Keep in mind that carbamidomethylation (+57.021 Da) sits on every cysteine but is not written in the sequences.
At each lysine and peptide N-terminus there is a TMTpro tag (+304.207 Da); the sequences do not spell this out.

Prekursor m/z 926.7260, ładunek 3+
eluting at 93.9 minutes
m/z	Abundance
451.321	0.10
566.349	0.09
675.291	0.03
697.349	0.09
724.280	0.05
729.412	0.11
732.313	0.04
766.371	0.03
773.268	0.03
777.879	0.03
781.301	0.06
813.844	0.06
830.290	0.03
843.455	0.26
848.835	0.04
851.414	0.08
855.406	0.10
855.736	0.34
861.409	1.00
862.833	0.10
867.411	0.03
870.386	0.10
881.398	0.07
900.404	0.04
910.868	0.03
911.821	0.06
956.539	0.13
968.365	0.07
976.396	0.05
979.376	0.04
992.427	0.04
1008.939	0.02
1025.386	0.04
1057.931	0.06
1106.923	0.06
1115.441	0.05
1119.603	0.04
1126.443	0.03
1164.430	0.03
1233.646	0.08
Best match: YNDS[Phospho]DFS[Phospho]HDNYINYDK
Assignment confidence: 0.99
Elemental formula: C104[13C]14H168N24[15N]4O45P2 | Theoretical neutral mass: 2777.1545 Da | Mass error: +0.6 ppm | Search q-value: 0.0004 | Protein match: Uncharacterized protein (PF3D7_1121100, Q8IIF6) | Residues: 551-566 | Organism: Plasmodium falciparum | Order not shown by the fragments: Y1-D3, S4-D5, S7-D9
What each peak is: 843.455 y4; 956.539 y5; 729.412 y3; 862.833 b11-H3PO4^2+; 451.321 y1; 566.349 y2; 697.349 b3; 851.414 y11-H3PO4^2+; 1233.646 y7; 881.398 b5-H3PO4; 968.365 b12^2+; 911.821 b11^2+; 1057.931 b14-H3PO4^2+; 781.301 b10-H3PO4^2+; 1106.923 b14^2+; 724.280 b9-H3PO4^2+; 1115.441 b15-H3PO4^2+; 976.396 b13-H3PO4^2+; 1119.603 y6; 992.427 y13-H3PO4^2+; 979.376 b5; 1025.386 b13^2+; 900.404 y11^2+; 1164.430 b15^2+; 777.879 y10-H3PO4^2+; 1126.443 b6; 773.268 b9^2+; 830.290 b10^2+; 766.371 b4-H3PO4

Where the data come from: The material is from Plasmodium falciparum 3D7. Saponin-lysed schizonts, urea extraction, LysC/trypsin digestion, TMTpro 18-plex labelling, SMOAC (TiO2 and Fe-NTA) phosphopeptide enrichment, high-pH reversed-phase fractionation; nanoLC on 50 cm EASY-Spray column, Orbitrap DDA with HCD MS2 and SPS MS3. Sample details: strain: 3D7; material: schizonts; treatment: compound 2 for 2 h then washout for 15 min; extract: phosphopeptides (SMOAC TiO2 and Fe-NTA), high pH reversed-phase fraction; tmt mix: PKG-GFP control, pkg T695A and pkg T695E lines (rapamycin treated), 3 biological x 2 technical replicates; fraction: 4. The digestion used trypsin. Recorded with CID fragmentation (instrument: Orbitrap Eclipse).